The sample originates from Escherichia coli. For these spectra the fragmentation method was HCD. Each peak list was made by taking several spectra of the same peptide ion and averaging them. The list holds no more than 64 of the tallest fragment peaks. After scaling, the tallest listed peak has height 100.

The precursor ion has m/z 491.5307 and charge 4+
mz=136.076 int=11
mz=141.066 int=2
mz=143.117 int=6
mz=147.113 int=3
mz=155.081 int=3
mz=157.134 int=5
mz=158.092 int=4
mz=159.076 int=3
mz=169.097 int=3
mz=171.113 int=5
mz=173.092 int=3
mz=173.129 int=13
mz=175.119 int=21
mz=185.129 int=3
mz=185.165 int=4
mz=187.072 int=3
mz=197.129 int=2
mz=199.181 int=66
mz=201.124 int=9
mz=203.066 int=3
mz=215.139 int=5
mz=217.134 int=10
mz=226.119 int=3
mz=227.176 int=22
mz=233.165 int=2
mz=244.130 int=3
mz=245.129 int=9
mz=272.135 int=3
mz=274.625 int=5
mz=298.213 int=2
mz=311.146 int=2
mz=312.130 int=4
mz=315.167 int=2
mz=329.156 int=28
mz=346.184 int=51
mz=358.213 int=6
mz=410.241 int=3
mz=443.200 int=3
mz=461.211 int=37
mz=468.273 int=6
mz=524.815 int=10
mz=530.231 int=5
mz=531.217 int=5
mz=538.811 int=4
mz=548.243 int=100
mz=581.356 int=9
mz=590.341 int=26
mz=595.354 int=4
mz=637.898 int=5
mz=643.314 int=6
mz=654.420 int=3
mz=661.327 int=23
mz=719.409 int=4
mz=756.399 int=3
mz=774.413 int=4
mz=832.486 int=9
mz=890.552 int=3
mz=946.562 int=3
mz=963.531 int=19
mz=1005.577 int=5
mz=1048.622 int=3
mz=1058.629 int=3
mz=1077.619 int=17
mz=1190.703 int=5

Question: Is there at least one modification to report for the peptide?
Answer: Yes, it is modified: deamidation on N14.

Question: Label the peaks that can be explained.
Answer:
175.119  y1 +R
346.184  y3 +GN
461.211  y4 +N[Deamidated]
548.243  y5 +S
274.625  y5^2+
661.327  y6 +L
774.413  y7 +L
227.176  b2 +II
298.213  b3 +A
654.420  b6 +DKI
595.354  b10^2+
158.092  y1-NH3
272.135  y2-NH3
329.156  y3-NH3
443.200  y4-H2O
530.231  y5-H2O
531.217  y5-NH3
643.314  y6-H2O
756.399  y7-H2O
199.181  a2
157.134  internal IA-CO
159.076  internal AD-CO
173.129  internal LS-CO
185.129  internal IA
187.072  internal AD
201.124  internal LS
203.066  internal SN[Deamidated]
217.134  internal PF-CO
244.130  internal DK
245.129  internal PF
315.167  internal ADK
358.213  internal PFL
136.076  immonium Y

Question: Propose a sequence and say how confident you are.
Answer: IIADKIKYPFLLSN[Deamidated]GNR, almost certain, 98%

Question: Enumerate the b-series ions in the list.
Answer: b2, b3, b6 and b10.

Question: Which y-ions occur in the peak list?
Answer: y1, y3, y4, y5, y6 and y7.

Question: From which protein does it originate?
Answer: Aminopeptidase N (pepN, P04825), residues 145 to 161.